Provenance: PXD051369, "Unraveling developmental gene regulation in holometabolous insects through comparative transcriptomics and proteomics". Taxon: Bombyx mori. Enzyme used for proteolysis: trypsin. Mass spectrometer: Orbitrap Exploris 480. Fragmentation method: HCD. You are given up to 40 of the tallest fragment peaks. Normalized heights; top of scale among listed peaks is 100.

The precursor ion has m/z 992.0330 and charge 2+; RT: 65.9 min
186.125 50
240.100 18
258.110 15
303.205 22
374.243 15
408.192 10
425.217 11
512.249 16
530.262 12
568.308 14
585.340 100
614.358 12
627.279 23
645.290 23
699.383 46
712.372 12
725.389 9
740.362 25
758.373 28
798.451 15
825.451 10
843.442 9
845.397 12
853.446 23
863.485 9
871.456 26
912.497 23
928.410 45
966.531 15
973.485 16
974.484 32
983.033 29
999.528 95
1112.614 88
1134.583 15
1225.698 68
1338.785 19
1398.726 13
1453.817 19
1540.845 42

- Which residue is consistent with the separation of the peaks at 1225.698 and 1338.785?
  gap=113.087; residue=leucine or isoleucine (L/I); residue mass=113.084

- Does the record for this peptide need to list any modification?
  Negative.

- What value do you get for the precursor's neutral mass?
  1982.051 Da [(m/z − 1.00728) × 2].

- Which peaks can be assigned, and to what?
  y(6) at 585.34 | y(10) at 999.53 | y(11) at 1112.61 | y(12) at 1225.70 | internal GK at 186.13 | y(7) at 699.38 | y(15) at 1540.85 | precursor-H2O^2 at 983.03 | b(7) at 758.37 | b(8) at 871.46 | b(7)-H2O at 740.36 | b(6)-H2O at 627.28 | b(6) at 645.29 | b(8)-H2O at 853.45 | y(9) at 912.50 | y(3) at 303.21 | y(14) at 1453.82 | y(13) at 1338.79 | b(2)-H2O at 240.10 | b(5)-H2O at 512.25 | y(8) at 798.45 | b(9)-H2O at 966.53 | b(2) at 258.11 | y(4) at 374.24 | y(6)-NH3 at 568.31 | b(13) at 1398.73 | b(5) at 530.26 | b(4)-H2O at 425.22 | y(17)^2 at 863.49

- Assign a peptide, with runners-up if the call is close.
  EQGKSDIIISNVNPNAGVK
How sure: 99%
Competing matches: n/a

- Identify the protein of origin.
  Apolipophorins (A0A8R2AHC4), residues 188 to 206 (shared; other genes: 2).

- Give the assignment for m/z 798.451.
  The ion at m/z 798.451 is y(8), corresponding to the last 8 residues (VNPNAGVK), charge 1+.

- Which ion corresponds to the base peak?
  m/z 585.340 corresponds to y(6), i.e. the last 6 residues (PNAGVK), charge 1+.